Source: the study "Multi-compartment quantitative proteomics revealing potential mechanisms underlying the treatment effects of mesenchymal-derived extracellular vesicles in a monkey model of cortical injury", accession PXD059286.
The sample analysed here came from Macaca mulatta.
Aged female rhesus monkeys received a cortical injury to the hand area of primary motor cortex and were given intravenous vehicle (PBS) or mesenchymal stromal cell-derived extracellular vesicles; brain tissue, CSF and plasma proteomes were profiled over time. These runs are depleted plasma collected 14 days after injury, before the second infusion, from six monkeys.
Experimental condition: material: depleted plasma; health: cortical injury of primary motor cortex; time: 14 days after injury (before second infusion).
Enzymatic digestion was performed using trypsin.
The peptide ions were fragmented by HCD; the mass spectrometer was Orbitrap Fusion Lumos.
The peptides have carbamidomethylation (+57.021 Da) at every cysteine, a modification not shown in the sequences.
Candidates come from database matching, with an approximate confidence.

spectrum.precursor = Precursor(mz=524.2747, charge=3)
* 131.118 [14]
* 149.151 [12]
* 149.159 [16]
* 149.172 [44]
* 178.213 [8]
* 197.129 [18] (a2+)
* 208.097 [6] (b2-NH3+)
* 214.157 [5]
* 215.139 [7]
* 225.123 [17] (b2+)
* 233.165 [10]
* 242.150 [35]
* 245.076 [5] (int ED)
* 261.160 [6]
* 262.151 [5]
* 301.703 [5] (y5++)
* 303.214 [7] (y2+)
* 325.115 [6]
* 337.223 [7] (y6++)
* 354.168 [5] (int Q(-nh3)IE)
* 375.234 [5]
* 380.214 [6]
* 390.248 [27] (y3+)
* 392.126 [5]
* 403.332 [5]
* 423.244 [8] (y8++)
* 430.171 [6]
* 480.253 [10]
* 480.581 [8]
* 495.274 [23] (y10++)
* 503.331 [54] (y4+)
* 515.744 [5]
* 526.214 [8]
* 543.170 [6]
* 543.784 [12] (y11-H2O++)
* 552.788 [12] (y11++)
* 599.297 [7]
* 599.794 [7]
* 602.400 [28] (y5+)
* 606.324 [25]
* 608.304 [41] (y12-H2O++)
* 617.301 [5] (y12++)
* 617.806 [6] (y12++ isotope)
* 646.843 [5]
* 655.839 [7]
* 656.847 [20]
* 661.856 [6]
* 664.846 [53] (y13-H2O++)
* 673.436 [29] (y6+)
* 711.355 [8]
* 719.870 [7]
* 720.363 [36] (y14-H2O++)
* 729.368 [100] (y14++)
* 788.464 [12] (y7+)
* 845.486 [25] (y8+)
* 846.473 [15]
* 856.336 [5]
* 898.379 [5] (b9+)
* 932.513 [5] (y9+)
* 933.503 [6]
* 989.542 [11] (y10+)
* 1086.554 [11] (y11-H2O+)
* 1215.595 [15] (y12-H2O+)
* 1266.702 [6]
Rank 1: IQ(-nh3)IEDGSGDAVLSRK
Assignment confidence: favoured, 65%